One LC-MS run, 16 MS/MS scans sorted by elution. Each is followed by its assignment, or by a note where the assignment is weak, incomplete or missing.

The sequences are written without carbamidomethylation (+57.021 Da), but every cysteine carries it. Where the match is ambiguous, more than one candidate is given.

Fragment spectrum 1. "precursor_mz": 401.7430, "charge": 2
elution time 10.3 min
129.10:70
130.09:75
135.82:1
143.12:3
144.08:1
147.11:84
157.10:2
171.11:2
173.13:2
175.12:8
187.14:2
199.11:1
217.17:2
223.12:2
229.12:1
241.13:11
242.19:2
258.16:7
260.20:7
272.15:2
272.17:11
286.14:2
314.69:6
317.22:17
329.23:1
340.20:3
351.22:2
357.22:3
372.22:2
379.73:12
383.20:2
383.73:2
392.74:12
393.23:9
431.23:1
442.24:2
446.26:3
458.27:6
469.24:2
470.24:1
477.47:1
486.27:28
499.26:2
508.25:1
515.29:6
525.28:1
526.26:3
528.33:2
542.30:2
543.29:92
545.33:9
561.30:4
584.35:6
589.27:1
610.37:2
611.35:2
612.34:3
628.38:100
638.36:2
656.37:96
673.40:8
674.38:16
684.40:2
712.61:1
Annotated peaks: y1-H2O+ (129.10), y1-NH3+ (130.09), internal GL-CO (143.12), y1+ (147.11), internal GL (171.11), internal VE (229.12), b2-NH3+ (241.13), y2-H2O+ (242.19), b2+ (258.16), y2+ (260.20), b5++ (272.15), internal VEG (286.14), y3+ (317.22), a3+ (329.23), b3-NH3+ (340.20), y6++ (351.22), b3+ (357.22), parent-H2O++ (392.74), parent-NH3++ (393.23), internal RVEG (442.24), y4+ (446.26), a4+ (458.27), b4-NH3+ (469.24), b4+ (486.27), a5+ (515.29), b5-H2O+ (525.28), b5-NH3+ (526.26), b5+ (543.29), y5+ (545.33), a6+ (628.38), b6-H2O+ (638.36), b6+ (656.37), y6-NH3+ (684.40)
Possible identities:
1. TRVEGLK (0.99)
Formula: C34H63N11O11
Intensity explained: 86%
Residues the ladder does not order: none

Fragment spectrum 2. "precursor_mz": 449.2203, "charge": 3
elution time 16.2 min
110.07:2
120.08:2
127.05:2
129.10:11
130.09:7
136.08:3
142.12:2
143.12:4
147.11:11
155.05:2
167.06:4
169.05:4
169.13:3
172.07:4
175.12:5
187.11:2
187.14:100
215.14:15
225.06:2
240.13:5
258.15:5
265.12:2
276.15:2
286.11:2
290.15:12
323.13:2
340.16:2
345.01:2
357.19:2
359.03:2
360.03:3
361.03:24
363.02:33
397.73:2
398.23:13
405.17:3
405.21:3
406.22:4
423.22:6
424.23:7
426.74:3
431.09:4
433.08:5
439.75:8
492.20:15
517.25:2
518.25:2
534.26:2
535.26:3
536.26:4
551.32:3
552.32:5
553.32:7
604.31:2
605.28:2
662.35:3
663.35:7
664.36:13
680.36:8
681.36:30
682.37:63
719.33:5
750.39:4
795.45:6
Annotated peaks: b2-NH3+ (155.05), b2+ (172.07), y1+ (175.12), b3+ (286.11), y2+ (290.15), y3+ (405.17), y4+ (492.20), y5+ (605.28), y6+ (719.33)
Possible identities:
1. GNNVK[GG]NISDDR (0.90)
Formula: C52H88N20O22
Intensity explained: 10%
Residues the ladder does not order: G1-N2, V4-K5

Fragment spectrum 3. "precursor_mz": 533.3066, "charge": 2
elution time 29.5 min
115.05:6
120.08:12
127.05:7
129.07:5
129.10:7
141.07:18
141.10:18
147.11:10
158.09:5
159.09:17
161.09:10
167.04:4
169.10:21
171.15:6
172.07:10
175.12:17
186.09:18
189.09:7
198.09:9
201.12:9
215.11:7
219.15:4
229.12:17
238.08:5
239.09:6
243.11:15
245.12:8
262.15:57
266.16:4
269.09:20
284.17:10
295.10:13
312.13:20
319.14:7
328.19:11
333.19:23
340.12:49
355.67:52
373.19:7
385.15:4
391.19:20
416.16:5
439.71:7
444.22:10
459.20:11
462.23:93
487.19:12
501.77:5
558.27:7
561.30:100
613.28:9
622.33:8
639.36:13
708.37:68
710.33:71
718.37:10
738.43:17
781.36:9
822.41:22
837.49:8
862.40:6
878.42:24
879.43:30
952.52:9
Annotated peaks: y1-H2O+ (129.10), y1+ (147.11), a2+ (201.12), b2+ (229.12), y2-H2O+ (266.16), y2+ (284.17), b3+ (328.19), y5-NH3+ (622.33), y5+ (639.36), y6+ (738.43), y7+ (837.49), y8+ (952.52)
Possible identities:
1. LDVVQQVHK (0.90)
Formula: C47H80N14O14
Intensity explained: 11%
Residues the ladder does not order: Q5-V7
Probably mixed in: GGAGNFVAESR (2+), giving b2+ (115.05), y1+ (175.12), b3+ (186.09), b4+ (243.11), y2+ (262.15), y3+ (391.19), y4+ (462.23), y5+ (561.30), y6+ (708.37), y7+ (822.41), y8+ (879.43)

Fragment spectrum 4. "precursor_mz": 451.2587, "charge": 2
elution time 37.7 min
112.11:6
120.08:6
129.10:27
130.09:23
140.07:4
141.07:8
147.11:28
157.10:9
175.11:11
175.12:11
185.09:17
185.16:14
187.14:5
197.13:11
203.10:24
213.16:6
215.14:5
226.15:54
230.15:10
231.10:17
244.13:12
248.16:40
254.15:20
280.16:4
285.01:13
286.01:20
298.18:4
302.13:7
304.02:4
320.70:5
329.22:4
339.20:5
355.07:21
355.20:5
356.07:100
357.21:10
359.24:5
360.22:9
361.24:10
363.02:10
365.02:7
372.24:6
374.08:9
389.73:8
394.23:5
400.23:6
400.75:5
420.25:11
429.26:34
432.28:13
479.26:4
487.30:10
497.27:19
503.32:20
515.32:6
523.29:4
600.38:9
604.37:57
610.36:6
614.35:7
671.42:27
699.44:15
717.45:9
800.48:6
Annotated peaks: y1+ (175.12), a2+ (203.10), b2+ (231.10), b3+ (302.13), y3+ (359.24), y4+ (487.30), y5+ (600.38), y6+ (671.42)
Possible identities:
1. TEALQALR (0.90)
Formula: C38H68N12O13
Intensity explained: 12%
Residues the ladder does not order: T1-E2, A6-L7

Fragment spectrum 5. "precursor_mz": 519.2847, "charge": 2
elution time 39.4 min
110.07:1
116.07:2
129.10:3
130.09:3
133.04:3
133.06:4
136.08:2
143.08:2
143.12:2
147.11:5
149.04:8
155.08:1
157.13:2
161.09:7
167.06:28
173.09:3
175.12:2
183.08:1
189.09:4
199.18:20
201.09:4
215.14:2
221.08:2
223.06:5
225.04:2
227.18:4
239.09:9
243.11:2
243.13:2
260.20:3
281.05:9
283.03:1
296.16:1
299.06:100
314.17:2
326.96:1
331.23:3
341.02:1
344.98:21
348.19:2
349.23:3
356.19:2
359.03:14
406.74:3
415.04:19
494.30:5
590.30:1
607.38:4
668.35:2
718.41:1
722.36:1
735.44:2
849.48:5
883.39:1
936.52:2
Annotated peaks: y1-H2O+ (129.10), y1-NH3+ (130.09), Imm-Y (136.08), y1+ (147.11), a2+ (161.09), b2+ (189.09), y2+ (260.20), y3+ (331.23), y4+ (494.30), y5+ (607.38), y6-NH3+ (718.41), y6+ (735.44), y7+ (849.48), y8+ (936.52)
Possible identities:
1. TSNQLYAIK (0.90)
Formula: C46H76N12O15
Intensity explained: 14%
Residues the ladder does not order: none

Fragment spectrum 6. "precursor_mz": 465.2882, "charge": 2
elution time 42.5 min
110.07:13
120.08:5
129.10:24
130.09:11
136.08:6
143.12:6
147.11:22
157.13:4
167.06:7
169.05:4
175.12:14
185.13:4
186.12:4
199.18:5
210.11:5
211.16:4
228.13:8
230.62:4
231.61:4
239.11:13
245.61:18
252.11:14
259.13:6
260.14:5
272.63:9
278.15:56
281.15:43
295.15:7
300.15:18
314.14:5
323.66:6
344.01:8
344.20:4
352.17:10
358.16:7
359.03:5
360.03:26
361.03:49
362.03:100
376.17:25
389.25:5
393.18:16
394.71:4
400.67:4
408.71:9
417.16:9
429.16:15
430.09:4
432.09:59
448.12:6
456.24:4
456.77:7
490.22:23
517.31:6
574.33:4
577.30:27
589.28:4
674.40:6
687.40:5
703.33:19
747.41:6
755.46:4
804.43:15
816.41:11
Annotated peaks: y1+ (175.12), y3+ (389.25), parent-NH3++ (456.77), y5+ (674.40), b6+ (755.46)
Possible identities:
1. RVREITR (0.50)
2. RVPAFLAR (0.05)
The evidence is split between these peptides.
Probably mixed in: THHNVGGLLADMK (3+), giving y1+ (147.11), b2+ (239.11), y2+ (278.15), b3+ (376.17), y3+ (393.18), b4+ (490.22), y5+ (577.30), b5+ (589.28), b7+ (703.33), y7+ (747.41), y8+ (804.43), b8+ (816.41)

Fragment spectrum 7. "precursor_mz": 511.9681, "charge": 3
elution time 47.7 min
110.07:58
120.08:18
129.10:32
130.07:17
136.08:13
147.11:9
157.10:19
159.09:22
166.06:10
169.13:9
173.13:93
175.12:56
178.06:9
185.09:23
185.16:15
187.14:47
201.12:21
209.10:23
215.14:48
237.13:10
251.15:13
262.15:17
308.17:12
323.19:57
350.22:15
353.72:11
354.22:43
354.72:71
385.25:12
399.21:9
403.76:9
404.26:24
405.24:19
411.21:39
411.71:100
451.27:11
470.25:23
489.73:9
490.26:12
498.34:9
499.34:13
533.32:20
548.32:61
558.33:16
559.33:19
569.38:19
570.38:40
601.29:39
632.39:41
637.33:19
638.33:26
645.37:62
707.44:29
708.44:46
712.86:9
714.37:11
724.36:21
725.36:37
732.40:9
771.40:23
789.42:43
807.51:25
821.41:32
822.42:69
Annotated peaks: Imm-H (110.07), Imm-Y (136.08), y1+ (175.12), internal HAV (308.17), y5++ (323.19), y3+ (451.27), b5+ (533.32), y4+ (548.32), b6+ (632.39), y5+ (645.37), y6+ (732.40), y7+ (789.42)
Possible identities:
1. KPHAVVIGSPPLYR (0.99)
Formula: C72H116N20O17
Intensity explained: 25%
Residues the ladder does not order: K1-V5, L12-Y13
Probably mixed in: TVPSFVESR (2+), giving b2+ (201.12), y2+ (262.15), y4+ (490.26), y5+ (637.33), y6+ (724.36), y7+ (821.41)

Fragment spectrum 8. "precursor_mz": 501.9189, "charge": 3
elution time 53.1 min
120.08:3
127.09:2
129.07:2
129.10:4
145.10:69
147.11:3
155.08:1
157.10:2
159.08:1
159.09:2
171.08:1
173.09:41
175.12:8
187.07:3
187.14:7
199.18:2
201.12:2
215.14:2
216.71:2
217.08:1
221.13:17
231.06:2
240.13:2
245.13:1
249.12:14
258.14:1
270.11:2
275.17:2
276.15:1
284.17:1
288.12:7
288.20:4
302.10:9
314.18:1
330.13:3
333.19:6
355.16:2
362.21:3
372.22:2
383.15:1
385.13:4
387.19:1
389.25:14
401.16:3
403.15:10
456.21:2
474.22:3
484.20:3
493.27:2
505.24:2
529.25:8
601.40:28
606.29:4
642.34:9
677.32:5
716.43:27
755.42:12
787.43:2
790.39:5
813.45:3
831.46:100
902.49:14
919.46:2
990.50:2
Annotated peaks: a2+ (129.10), y1+ (147.11), b2+ (157.10), Imm-W (159.09), a3+ (258.14), y2+ (333.19), b4-H2O+ (383.15), b4+ (401.16), y4+ (505.24), y5+ (606.29), y6+ (677.32), y7+ (919.46), y8+ (990.50)
Possible identities:
1. VGEDIAK[GG]ATGDWK (0.90)
Formula: C65H102N18O23
Intensity explained: 8%
Residues the ladder does not order: V1-G2, E3-D4, G10-D11
Probably mixed in: TADDVLTIR (2+), giving b2+ (173.09), y1+ (175.12), b3+ (288.12), y2+ (288.20), y3+ (389.25), b4+ (403.15), y5+ (601.40), y6+ (716.43), y7+ (831.46), y8+ (902.49)

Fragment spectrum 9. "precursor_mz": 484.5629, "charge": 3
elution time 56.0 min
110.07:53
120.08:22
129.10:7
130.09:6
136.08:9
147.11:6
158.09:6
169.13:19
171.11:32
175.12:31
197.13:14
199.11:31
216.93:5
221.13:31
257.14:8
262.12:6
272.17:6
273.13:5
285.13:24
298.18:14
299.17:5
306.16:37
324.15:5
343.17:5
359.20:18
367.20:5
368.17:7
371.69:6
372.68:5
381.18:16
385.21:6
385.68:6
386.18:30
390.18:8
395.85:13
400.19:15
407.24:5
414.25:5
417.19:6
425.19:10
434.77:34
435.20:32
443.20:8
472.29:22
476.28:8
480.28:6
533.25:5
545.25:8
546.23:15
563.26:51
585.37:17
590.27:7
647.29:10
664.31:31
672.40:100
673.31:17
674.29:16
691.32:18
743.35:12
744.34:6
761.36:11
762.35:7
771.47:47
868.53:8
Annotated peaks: Imm-H (110.07), Imm-F (120.08), y1-NH3+ (158.09), y1+ (175.12), a2+ (221.13), internal FH-CO (257.14), y4-H2O++ (273.13), internal FH (285.13), y2+ (306.16), y5-NH3++ (324.15), b3-H2O+ (368.17), y6++ (381.18), b7-H2O++ (385.68), b3+ (386.18), y3-H2O+ (417.19), y3+ (435.20), internal HFGT (443.20), b4+ (533.25), y4-H2O+ (545.25), y4-NH3+ (546.23), y4+ (563.26), b5+ (590.27), y5+ (664.31), b6-H2O+ (673.31), b6+ (691.32), y6-H2O+ (743.35), y6+ (761.36)
Possible identities:
1. TFHFGTPTQEMR (0.99)
Formula: C64H94N18O19S
Intensity explained: 48%
Residues the ladder does not order: T1-H3
Probably mixed in: TPVSLLSPR (2+), giving b2+ (199.11), y2+ (272.17), b3+ (298.18), y3+ (359.20), b4+ (385.21), y4+ (472.29), y5+ (585.37), y6+ (672.40), y7+ (771.47), y8+ (868.53)

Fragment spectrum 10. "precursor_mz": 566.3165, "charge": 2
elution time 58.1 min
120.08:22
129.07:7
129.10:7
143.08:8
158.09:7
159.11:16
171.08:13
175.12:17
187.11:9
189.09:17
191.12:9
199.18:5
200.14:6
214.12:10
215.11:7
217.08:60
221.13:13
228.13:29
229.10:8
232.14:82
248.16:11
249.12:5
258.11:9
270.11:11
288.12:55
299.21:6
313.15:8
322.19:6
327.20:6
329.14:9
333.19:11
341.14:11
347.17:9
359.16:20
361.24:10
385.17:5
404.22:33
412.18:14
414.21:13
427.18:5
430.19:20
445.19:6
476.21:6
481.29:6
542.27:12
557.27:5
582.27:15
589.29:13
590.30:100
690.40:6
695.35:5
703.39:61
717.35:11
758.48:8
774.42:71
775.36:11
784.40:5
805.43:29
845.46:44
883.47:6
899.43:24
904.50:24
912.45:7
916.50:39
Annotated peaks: y1-H2O+ (129.10), a3+ (200.14), b3+ (228.13), y2+ (248.16), a4+ (299.21), b4+ (327.20), y3+ (361.24), y6+ (690.40), y7+ (805.43), y8+ (904.50)
Possible identities:
1. GGIVDDTIITK (0.90)
Formula: C49H86N12O18
Intensity explained: 12%
Residues the ladder does not order: G1-I3, D6-I8, T10-K11
Probably mixed in: TDAAAIWATGR (2+), giving y1+ (175.12), b2+ (217.08), y2+ (232.14), b3+ (288.12), y3+ (333.19), b4+ (359.16), y4+ (404.22), b5+ (430.19), y5+ (590.30), y6+ (703.39), y7+ (774.42), y8+ (845.46), y9+ (916.50)

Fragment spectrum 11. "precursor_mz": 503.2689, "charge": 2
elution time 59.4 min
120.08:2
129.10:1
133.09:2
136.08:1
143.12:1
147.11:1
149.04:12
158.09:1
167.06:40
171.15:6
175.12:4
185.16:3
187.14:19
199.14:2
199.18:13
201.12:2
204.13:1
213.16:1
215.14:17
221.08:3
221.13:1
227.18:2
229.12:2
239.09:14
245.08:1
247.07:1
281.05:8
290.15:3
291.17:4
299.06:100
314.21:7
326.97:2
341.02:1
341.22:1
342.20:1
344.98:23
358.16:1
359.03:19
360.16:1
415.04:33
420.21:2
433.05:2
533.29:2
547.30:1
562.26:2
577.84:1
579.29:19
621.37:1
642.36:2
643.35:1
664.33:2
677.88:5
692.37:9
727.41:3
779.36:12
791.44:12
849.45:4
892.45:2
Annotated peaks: y1-H2O+ (129.10), y1+ (147.11), a2+ (199.18), y2+ (204.13), b2+ (227.18), y3+ (291.17), a3+ (314.21), b3+ (342.20), y4+ (420.21), y5+ (533.29), y6+ (664.33), y7+ (779.36), y8+ (892.45)
Possible identities:
1. LIDMLESGK (0.90)
Formula: C43H76N10O15S
Intensity explained: 11%
Residues the ladder does not order: none

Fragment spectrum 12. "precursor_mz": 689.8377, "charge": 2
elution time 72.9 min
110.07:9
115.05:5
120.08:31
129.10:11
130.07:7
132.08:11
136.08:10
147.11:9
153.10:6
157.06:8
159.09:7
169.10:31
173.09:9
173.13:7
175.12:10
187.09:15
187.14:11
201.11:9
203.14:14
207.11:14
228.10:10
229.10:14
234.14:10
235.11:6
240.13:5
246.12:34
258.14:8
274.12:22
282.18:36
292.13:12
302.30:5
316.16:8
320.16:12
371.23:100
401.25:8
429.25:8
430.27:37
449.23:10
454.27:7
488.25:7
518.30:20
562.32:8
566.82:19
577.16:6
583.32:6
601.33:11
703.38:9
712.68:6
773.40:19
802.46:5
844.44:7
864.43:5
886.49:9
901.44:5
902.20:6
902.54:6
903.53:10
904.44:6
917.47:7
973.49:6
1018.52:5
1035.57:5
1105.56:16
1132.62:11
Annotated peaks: y1-H2O+ (129.10), y1+ (147.11), Imm-W (159.09), y2+ (234.14), a2+ (246.12), b2+ (274.12), y4+ (430.27), y6+ (703.38), y8+ (917.47), y9+ (1018.52), y10+ (1105.56)
Possible identities:
1. SWSTDVCIPVSK (0.99)
Formula: C60H95N15O20S
Intensity explained: 21%
Residues the ladder does not order: S1-W2, D5-V6, C7-I8, P9-V10

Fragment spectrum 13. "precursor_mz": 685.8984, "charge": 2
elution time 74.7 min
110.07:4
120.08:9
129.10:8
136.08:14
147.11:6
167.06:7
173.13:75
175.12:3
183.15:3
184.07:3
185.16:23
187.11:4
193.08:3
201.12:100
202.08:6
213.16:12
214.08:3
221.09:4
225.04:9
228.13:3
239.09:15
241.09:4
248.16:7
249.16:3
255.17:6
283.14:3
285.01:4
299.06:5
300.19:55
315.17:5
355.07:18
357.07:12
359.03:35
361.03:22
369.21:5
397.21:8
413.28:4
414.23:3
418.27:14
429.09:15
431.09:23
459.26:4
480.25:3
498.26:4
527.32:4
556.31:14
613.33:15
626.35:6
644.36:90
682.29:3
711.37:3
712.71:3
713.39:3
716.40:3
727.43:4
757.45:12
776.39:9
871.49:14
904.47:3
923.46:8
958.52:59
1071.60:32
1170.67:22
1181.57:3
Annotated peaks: y1-H2O+ (129.10), y1+ (147.11), a2+ (173.13), internal SN-H2O (184.07), internal VI-CO (185.16), b2+ (201.12), internal SN (202.08), internal VI (213.16), internal NI (228.13), y2+ (248.16), b3+ (300.19), internal ISN (315.17), internal IPEG (397.21), b4+ (413.28), internal VISN (414.23), y4+ (418.27), internal PEGLT (498.26), y6-H2O+ (626.35), y6+ (644.36), b7+ (727.43), y7+ (757.45), y8+ (871.49), y9+ (958.52), y10+ (1071.60), y11+ (1170.67)
Possible identities:
1. TVVISNIPEGLTK (0.99)
Formula: C61H107N15O20
Intensity explained: 65%
Residues the ladder does not order: T1-V2, P8-E9, G10-L11

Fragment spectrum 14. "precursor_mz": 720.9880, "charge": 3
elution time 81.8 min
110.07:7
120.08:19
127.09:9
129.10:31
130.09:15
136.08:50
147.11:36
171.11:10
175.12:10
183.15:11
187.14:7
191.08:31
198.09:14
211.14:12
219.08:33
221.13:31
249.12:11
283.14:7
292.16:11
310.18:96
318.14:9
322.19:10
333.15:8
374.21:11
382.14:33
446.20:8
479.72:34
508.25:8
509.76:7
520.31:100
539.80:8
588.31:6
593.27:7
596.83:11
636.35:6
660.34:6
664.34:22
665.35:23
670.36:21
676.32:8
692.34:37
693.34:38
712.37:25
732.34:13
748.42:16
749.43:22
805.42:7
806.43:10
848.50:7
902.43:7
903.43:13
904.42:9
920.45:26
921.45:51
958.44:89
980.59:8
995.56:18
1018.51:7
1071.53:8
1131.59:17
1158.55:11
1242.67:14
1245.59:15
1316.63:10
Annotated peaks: Imm-H (110.07), Imm-F (120.08), Imm-Y (136.08), y1+ (175.12), a2+ (191.08), b2+ (219.08), b3-CH4SO+ (318.14), y2+ (322.19), internal FAN (333.15), b3+ (382.14), y8++ (479.72), y4+ (508.25), y6+ (732.34), y8+ (958.44), y9+ (1071.53), y10+ (1158.55), y11+ (1245.59), y12+ (1316.63)
Possible identities:
1. M[Oxidation]AYFANMASSLPESHGEFR (0.99)
Formula: C94H137N25O30S2
Intensity explained: 31%
Residues the ladder does not order: M1-A2, F4-M7, P12-E13, S14-H15, G16-E17

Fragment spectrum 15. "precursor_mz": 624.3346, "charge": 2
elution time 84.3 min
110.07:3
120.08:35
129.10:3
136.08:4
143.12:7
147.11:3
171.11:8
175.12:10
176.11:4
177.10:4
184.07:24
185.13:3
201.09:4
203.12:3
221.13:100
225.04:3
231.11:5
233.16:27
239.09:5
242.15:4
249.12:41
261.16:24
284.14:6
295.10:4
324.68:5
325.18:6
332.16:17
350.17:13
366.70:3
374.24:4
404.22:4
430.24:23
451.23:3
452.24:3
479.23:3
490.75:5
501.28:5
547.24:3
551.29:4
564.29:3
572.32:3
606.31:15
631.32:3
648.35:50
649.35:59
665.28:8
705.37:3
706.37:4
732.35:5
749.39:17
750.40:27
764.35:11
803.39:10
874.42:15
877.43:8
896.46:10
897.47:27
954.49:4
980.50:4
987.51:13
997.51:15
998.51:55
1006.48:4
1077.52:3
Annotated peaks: Imm-F (120.08), y1-H2O+ (129.10), y1+ (147.11), a2+ (233.16), b2+ (261.16), b3+ (374.24), y3+ (430.24), y4+ (501.28), y5+ (572.32), y6+ (732.35), y7+ (803.39), y8+ (874.42), b9-H2O+ (897.47), y9+ (987.51)
Possible identities:
1. LFLAACAAPWK (0.99)
Formula: C60H90N14O13S
Intensity explained: 24%
Residues the ladder does not order: L1-F2, P9-W10

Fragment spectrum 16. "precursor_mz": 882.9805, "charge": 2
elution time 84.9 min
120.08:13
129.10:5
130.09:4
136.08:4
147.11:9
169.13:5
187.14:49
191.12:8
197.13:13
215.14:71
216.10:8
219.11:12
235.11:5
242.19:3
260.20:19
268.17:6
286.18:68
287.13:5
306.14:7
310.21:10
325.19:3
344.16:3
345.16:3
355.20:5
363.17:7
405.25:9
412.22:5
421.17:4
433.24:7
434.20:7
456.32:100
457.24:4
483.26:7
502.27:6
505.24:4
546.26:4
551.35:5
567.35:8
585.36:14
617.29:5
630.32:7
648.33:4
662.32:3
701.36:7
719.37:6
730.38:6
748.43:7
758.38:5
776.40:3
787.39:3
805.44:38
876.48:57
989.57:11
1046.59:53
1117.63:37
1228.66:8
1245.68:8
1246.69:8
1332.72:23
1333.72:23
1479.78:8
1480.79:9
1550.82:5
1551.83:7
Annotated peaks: Imm-F (120.08), y1-H2O+ (129.10), y1-NH3+ (130.09), Imm-Y (136.08), y1+ (147.11), a2+ (187.14), internal AF-CO (191.12), b2-H2O+ (197.13), b2+ (215.14), internal SQ (216.10), internal AF (219.11), internal FS (235.11), y2-H2O+ (242.19), y2+ (260.20), b3-H2O+ (268.17), b3+ (286.18), internal SQA (287.13), internal AFS (306.14), internal PVI (310.21), internal SQAG (344.16), internal FSQ-H2O (345.16), internal FSQ (363.17), a4+ (405.25), internal AGYE (421.17), b4+ (433.24), internal AFSQ (434.20), y4+ (456.32), b5-H2O+ (502.27), y5-H2O+ (567.35), y5+ (585.36), b6-H2O+ (630.32), b6+ (648.33), b7-H2O+ (701.36), b7+ (719.37), y6+ (748.43), b8-H2O+ (758.38), b8+ (776.40), y7+ (805.44), y8+ (876.48), y9+ (989.57), y10+ (1046.59), y11+ (1117.63), y12-NH3+ (1228.66), y12+ (1245.68), y12+ isotope (1246.69), y13+ (1332.72), y13+ isotope (1333.72), y14+ (1479.78), y14+ isotope (1480.79), y15+ (1550.82), y15+ isotope (1551.83)
Possible identities:
1. TLAFSQAGIAGYEPVIK (0.99)
Formula: C82H129N19O24
Intensity explained: 93%
Residues the ladder does not order: T1-L2, P14-V15

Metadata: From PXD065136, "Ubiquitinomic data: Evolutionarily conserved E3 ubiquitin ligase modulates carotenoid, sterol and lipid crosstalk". This sample is of Phaffia rhodozyma origin. Sample conditions: strain: CBS 6938; material: cells; time: 12 h culture; extract: K-ε-GG ubiquitin remnant peptide enrichment. Peptides were generated by digestion with trypsin. The mass spectrometer used was Q Exactive HF-X, with HCD as the fragmentation method.